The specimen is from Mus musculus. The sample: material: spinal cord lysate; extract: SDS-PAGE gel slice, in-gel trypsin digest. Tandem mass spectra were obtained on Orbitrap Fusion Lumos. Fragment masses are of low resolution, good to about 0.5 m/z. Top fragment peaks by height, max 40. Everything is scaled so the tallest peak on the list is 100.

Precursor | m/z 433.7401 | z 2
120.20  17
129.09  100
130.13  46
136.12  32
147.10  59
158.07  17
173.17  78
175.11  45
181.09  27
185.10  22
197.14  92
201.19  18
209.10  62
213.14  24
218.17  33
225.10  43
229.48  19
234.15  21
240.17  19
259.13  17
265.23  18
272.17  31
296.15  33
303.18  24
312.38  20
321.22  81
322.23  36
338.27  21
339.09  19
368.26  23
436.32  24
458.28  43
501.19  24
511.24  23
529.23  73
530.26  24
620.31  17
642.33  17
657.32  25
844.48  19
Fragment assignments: y_1 +K at 147.10, y_2 +S at 234.15, y_3 +S at 321.22, y_4 +H at 458.28, y_5 +A at 529.23, y_6 +I at 642.33, b_2 +(-nh3)-QI at 225.10, b_3 +I at 338.27, y_1-H2O at 129.09, y_3-H2O at 303.18, y_5-H2O at 511.24, a_2 at 197.14, y_5 isotope at 530.26
Candidates:
* (-nh3)-QIIAHSSK, 0.99
Formula: C38H63N11O12; Monoisotopic mass: 865.4658 Da; Bonds covered: 6 of 7; Order not fixed by the main ion series: Q1-I2